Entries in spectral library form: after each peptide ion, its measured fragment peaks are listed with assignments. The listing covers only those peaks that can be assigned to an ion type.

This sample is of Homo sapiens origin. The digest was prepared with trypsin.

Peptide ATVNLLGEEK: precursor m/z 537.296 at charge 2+
145.098  20 (a2)
147.114  14 (y1)
173.092  22 (b2)
173.129  27 (int(TV-CO))
201.124  10 (int(TV))
214.120  16 (int(VN))
254.152  12 (b3-H2O)
276.157  8 (y2)
462.220  38 (y4)
575.305  46 (y5)
688.393  28 (y6)
785.416  10 (y7-NH3)
802.430  100 (y7)
901.498  45 (y8)
Confidence: 0.99